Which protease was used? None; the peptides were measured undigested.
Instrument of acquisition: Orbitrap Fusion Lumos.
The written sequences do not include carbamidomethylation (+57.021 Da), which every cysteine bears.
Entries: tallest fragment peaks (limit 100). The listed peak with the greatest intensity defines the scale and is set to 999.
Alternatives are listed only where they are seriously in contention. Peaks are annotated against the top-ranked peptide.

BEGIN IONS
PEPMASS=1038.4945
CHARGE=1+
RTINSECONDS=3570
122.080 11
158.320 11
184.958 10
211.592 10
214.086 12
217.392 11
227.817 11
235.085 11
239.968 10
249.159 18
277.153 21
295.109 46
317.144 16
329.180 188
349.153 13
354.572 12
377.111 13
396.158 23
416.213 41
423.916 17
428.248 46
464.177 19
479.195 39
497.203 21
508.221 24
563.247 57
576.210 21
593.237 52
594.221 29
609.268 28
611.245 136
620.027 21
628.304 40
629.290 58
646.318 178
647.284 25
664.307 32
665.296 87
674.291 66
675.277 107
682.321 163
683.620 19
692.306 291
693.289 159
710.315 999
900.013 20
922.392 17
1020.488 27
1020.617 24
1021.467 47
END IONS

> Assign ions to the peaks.
329.180: y3 +PNV; 428.248: y4 +V; 295.109: b2 +FM[+15.9949]; 396.158: b3 +T; 497.203: b4 +T; 611.245: b5 +N; 710.315: b6 +V; 479.195: b4-H2O; 593.237: b5-H2O; 594.221: b5-NH3; 646.318: b6-CH4SO; 692.306: b6-H2O; 693.289: b6-NH3; 682.321: a6; 1021.467: p-NH3; 317.144: internal TTN; 416.213: internal TTNV; 464.177: internal M[+15.9949]TTN

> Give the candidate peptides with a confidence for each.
{"FM[+15.9949]TTNVPNV": "secure"}

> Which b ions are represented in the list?
b2, b3, b4, b5 and b6.